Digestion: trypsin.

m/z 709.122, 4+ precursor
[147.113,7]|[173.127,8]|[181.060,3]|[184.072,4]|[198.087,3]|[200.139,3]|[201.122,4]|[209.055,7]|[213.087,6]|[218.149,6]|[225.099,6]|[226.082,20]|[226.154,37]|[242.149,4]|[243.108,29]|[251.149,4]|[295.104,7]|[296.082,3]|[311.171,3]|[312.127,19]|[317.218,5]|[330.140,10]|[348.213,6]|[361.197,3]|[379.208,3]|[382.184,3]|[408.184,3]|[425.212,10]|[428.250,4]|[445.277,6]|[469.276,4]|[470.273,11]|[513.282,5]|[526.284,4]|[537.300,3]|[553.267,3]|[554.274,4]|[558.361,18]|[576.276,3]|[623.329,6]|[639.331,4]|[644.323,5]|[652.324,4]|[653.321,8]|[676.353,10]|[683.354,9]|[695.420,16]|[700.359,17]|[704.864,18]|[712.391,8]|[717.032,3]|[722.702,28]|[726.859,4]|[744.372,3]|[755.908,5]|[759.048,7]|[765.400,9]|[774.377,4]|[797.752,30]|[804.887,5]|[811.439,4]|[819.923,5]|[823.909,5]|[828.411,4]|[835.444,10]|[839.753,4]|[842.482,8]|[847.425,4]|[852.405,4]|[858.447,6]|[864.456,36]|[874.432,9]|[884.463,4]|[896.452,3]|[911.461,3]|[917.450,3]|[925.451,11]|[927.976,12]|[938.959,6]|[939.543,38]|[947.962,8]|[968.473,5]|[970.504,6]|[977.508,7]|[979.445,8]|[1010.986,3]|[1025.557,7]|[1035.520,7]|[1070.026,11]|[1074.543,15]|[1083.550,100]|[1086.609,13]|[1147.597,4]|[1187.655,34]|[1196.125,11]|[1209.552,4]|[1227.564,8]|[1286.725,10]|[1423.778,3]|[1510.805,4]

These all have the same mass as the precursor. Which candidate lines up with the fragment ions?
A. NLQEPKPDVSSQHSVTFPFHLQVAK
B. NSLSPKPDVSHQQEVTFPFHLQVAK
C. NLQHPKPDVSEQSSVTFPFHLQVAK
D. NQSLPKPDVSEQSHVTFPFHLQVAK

Choice D (NQSLPKPDVSEQSHVTFPFHLQVAK).

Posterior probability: 0.99
Explained peaks: 147.113 y1 +K | 218.149 y2 +A | 317.218 y3 +V | 445.277 y4 +Q | 558.361 y5 +L | 695.420 y6 +H | 348.213 y6^2 | 842.482 y7 +F | 939.543 y8 +P | 470.273 y8^2 | 1086.609 y9 +F | 1187.655 y10 +T | 1286.725 y11 +V | 1423.778 y12 +H | 712.391 y12^2 | 1510.805 y13 +S | 755.908 y13^2 | 884.463 y15^2 +EQ | 927.976 y16^2 +S | 977.508 y17^2 +V | 1083.550 y19^2 +PD | 722.702 y19^3 | 1147.597 y20^2 +K | 765.400 y20^3 | 1196.125 y21^2 +P | 797.752 y21^3 | 835.444 y22^3 +L | 864.456 y23^3 +S | 243.108 b2 +NQ | 330.140 b3 +S | 774.377 b14^2 | 823.909 b15^2 +V | 874.432 b16^2 +T | 947.962 b17^2 +F | 1070.026 b19^2 +PF | 839.753 b22^3 +HLQ | 896.452 b24^3 +VA | 200.139 y2-H2O | 201.122 y2-NH3 | 428.250 y4-NH3 | 1074.543 y19-H2O^2 | 225.099 b2-H2O | 226.082 b2-NH3 | 312.127 b3-H2O | 425.212 b4-H2O | 653.321 b12-H2O^2 | 938.959 b17-H2O^2 | 704.864 prec-NH3^4 | 213.087 int(PD) | 226.154 int(PK) | 242.149 int(LQ) | 251.149 int(HL) | 379.208 int(HLQ) | 382.184 int(PFH) | 537.300 int(PKPDV) | 623.329 int(PFHLQ)